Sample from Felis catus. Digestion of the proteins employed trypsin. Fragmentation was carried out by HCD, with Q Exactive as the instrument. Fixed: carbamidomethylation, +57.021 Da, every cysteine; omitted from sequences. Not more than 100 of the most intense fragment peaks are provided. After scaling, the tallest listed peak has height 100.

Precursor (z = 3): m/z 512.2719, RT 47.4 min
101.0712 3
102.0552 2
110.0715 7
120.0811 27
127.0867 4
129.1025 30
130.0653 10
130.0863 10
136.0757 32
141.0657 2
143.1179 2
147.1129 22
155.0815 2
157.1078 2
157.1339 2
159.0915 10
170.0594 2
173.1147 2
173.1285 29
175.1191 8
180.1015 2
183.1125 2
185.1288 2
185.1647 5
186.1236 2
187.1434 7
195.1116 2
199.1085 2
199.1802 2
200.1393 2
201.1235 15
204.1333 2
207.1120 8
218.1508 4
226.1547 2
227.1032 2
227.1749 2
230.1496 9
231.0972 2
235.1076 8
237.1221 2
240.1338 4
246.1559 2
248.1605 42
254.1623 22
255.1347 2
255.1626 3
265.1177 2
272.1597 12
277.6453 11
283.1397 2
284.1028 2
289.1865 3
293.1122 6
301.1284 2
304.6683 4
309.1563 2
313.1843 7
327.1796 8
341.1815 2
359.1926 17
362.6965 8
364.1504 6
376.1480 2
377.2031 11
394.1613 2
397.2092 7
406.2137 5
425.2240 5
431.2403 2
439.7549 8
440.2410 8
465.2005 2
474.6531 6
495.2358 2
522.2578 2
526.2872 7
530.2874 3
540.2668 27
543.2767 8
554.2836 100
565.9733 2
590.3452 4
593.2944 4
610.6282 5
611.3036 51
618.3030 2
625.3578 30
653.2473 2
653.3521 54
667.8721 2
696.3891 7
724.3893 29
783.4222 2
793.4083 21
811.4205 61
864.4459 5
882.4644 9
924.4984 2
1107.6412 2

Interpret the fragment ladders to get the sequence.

The precursor m/z of 512.2719 at charge 3+ translates to a neutral mass of 1533.794 Da.

The y ladder begins at 19.018 (water plus a proton) and is read from the C-terminus:
y1 147.1129: +128.0951 = K
y2 248.1605: +101.0476 = T
y3 377.2031: +129.0426 = E
y4 540.2668: +163.0637 = Y
y5 611.3036: +71.0368 = A
y ion 882.4644: +271.1608 = an unresolved gap
Subtracting the last y ion from MH+: 652.34 = an unresolved gap

b series from the N-terminal end, starting value H+ (1.007):
b2 254.1623: +253.1550 = a gap consistent with P + R
b3 440.2410: +186.0787 = W
b4 554.2836: +114.0426 = N
b5 653.3521: +99.0685 = V
b6 724.3893: +71.0372 = A
b7 811.4205: +87.0312 = S
b8 924.4984: +113.0779 = L/I

That gives {253.1550}WNVASLAYETK; these steps do not settle the rest. Each L may be isoleucine.

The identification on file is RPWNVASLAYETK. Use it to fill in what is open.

- RP: calculated 253.154, observed 253.1550
The whole peptide comes to 1533.794 Da, against 1533.794 measured.

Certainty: high
Fragment matches:
147.1129 y1
248.1605 y2
377.2031 y3
540.2668 y4
611.3036 y5
882.4644 y8
254.1623 b2
440.2410 b3
554.2836 b4
277.6453 b4++
653.3521 b5
327.1796 b5++
724.3893 b6
362.6965 b6++
811.4205 b7
406.2137 b7++
924.4984 b8
129.1025 y1-H2O
130.0863 y1-NH3
230.1496 y2-H2O
359.1926 y3-H2O
180.1015 y3-H2O++
522.2578 y4-H2O
593.2944 y5-H2O
864.4459 y8-H2O
793.4083 b7-H2O
397.2092 b7-H2O++
526.2872 a4
625.3578 a5
696.3891 a6
783.4222 a7
157.1339 int LA-CO
173.1285 int SL-CO
183.1125 int SL-H2O
185.1288 int LA
201.1235 int SL
207.1120 int AY-CO
231.0972 int ET
235.1076 int AY
265.1177 int YE-CO
272.1597 int ASL
293.1122 int YE
301.1284 int WN
364.1504 int AYE
376.1480 int YET-H2O
394.1613 int YET
465.2005 int AYET
102.0552 Imm-E
136.0757 Imm-Y
159.0915 Imm-W